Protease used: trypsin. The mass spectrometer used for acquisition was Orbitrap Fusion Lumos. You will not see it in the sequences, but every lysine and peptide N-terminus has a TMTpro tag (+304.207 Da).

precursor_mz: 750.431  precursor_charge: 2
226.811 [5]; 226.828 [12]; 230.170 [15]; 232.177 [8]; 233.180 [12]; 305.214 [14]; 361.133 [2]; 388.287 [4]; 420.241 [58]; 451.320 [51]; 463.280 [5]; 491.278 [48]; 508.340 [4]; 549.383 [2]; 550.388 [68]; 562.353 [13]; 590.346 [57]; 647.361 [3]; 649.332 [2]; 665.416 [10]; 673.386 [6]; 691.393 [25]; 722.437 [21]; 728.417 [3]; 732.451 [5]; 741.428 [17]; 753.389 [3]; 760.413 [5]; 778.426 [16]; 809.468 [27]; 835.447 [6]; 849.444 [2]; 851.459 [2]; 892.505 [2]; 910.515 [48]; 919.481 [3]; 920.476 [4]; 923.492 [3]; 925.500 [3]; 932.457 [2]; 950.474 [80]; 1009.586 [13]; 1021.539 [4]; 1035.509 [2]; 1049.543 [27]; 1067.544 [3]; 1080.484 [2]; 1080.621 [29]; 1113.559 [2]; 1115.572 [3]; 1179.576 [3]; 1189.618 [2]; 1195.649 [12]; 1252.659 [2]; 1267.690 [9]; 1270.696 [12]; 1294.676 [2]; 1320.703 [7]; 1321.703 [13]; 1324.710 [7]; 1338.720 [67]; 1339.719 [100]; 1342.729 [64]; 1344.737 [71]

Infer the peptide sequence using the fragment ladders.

The precursor at m/z 750.431 with charge 2+ has a neutral mass of 1498.847 Da.

Starting from water plus a proton (19.018), the y series reads from the C-terminus:
y1 451.320: +432.302 = K(+304.21)
y2 550.388: +99.068 = V
y3 665.416: +115.028 = D
y4 722.437: +57.021 = G
y5 809.468: +87.031 = S
y6 910.515: +101.047 = T
y7 1009.586: +99.071 = V
y8 1080.621: +71.035 = A
Going from the last y ion to the whole peptide (MH+): 419.23 = D with the terminal +304.21

Here is the b series, read from the N-terminus and starting from a proton (1.007):
b1 420.241: +419.234 = D with the terminal +304.21
b2 491.278: +71.037 = A
b3 590.346: +99.068 = V
b4 691.393: +101.047 = T
b5 778.426: +87.033 = S
b6 835.447: +57.021 = G
b7 950.474: +115.027 = D
b8 1049.543: +99.069 = V
MH+ - H2O - last b ion: 432.30 = K(+304.21)

Peptide match DAVTSGDVK; calc. mass 1498.849 Da.

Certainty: high, 99%
Labelled peaks:
b7: 950.474
y2: 550.388
b1: 420.241
b3: 590.346
y1: 451.320
y6: 910.515
b2: 491.278
y8: 1080.621
y5: 809.468
b8: 1049.543
b4: 691.393
y4: 722.437
precursor-H2O++: 741.428
b5: 778.426
whole tag: 305.214
y7: 1009.586
a3: 562.353
y3: 665.416
b6: 835.447
b4-H2O: 673.386
a2: 463.280
b5-H2O: 760.413
int TSGD: 361.133
y6-H2O: 892.505
b7-H2O: 932.457